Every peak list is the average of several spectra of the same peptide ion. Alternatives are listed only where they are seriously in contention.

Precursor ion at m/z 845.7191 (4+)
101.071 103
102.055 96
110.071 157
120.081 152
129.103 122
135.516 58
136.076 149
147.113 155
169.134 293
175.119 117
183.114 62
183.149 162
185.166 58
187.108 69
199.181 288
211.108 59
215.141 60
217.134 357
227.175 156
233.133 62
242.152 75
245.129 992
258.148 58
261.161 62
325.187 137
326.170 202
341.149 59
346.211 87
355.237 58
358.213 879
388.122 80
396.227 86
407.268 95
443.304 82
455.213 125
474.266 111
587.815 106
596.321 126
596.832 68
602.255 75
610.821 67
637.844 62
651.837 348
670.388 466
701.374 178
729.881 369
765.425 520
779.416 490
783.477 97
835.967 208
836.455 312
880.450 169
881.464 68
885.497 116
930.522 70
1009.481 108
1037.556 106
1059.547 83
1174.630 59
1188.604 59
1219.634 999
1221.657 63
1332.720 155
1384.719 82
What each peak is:
y(6) 670.39
a(2) 199.18
immonium H 110.07
b(2) 227.18
y(1) 147.11
y(1)-H2O 129.10
y(4) 474.27
immonium Q 101.07
y(7) 783.48
immonium E 102.06
y(3) 346.21
y(9) 1059.55
y(12) 1384.72
y(8) 930.52
y(22)-H2O^2 1221.66
y(10) 1188.60
y(2)-NH3 258.15
Putative peptide: ILPPLVSSIVEDHQVGVIVPVEEM[Oxidation]LPVQAQK
Reliability: 90%
PTMs: oxidation on M24
Chemical formula: C153H255N37O46S
Taxon: Escherichia coli

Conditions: The analysed material came from Escherichia coli. The peptide ions were fragmented by HCD.